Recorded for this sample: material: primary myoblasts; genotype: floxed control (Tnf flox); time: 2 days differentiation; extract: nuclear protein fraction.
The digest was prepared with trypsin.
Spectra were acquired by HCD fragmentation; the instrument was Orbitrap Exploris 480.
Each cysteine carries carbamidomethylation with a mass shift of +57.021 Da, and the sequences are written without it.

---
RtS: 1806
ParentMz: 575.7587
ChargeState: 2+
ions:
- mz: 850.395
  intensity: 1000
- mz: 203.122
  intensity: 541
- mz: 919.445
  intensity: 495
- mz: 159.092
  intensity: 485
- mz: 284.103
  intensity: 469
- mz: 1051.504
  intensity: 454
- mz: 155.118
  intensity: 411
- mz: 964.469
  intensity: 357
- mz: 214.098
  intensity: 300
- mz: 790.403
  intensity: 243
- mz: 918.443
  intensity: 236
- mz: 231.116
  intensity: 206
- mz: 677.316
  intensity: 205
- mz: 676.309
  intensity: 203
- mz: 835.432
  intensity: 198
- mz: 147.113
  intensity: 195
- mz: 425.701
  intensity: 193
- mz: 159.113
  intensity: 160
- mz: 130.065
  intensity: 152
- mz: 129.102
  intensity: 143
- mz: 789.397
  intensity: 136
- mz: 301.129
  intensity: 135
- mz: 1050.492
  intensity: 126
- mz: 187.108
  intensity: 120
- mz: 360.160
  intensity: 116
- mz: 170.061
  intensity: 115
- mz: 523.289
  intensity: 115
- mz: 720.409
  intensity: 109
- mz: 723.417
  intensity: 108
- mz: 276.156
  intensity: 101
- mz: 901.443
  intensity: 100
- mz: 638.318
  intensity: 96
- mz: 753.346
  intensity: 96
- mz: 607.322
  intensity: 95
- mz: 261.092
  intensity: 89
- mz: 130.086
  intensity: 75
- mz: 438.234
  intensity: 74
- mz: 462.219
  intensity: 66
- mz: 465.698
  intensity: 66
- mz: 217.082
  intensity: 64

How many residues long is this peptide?
Number of residues: 10.

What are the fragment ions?
850.395,y8
159.092,immonium W
284.103,b2-NH3
147.113,y1
425.701,y8++
129.102,y1-H2O
301.129,b2
523.289,y5
638.318,y6
753.346,y7
130.086,y1-NH3

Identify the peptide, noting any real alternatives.
WNPDDYGGVK
Assignment confidence: 0.90
Other contenders: none close
Looks chimeric with: VMEIVDADEK (2+), giving b2 231.116, y2 276.156, b3 360.160, y4 462.219, y7 789.397, y8 918.443